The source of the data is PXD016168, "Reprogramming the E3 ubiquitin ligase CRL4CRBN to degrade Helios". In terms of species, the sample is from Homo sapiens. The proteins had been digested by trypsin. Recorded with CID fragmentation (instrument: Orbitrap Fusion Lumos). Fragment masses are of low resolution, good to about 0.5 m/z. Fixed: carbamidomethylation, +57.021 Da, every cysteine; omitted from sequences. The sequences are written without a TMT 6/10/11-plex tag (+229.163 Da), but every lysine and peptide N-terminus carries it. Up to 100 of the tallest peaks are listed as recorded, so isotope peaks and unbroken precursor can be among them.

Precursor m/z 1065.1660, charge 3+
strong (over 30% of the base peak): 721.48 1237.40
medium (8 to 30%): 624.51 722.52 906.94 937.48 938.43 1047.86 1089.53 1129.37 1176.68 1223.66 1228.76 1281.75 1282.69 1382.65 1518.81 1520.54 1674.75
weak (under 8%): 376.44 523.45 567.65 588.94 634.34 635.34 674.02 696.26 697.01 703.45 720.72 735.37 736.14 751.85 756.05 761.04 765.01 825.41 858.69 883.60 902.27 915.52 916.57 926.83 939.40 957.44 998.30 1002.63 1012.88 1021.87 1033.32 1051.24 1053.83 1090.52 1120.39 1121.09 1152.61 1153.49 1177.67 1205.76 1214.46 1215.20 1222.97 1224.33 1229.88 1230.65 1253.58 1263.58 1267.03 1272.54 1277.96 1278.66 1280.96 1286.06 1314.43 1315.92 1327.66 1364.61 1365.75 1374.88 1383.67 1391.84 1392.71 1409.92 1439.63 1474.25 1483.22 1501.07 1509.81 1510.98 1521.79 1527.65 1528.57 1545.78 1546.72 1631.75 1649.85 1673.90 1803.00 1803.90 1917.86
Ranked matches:
1. SETSTSDNTETYQENTSSSGHPTFK [99%]
Elemental formula: C127[13C]8H207N33[15N]2O54 | Calculated monoisotopic mass: 3192.4737 Da | Cleavages seen: 18 of 24 | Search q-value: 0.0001 | Protein's organism: Homo sapiens
Annotation:
376.44  y1
523.45  y2
624.51  y3
634.34  b4
635.34  b4 isotope
703.45  y4-H2O
721.48  y4
722.52  y4 isotope
735.37  b5
761.04  y12++
858.69  y5
906.94  y14++
915.52  y6
916.57  y6 isotope
937.48  b7
938.43  b7 isotope
1002.63  y7
1089.53  y8
1090.52  y8 isotope
1129.37  y18++
1152.61  b9
1153.49  b9 isotope
1176.68  y9
1177.67  y9 isotope
1237.40  b21++
1263.58  b10-H2O
1281.75  b10
1282.69  b10 isotope
1364.61  b11-H2O
1365.75  b11-H2O isotope
1382.65  b11
1383.67  b11 isotope
1391.84  y11
1545.78  b12
1546.72  b12 isotope
1673.90  b13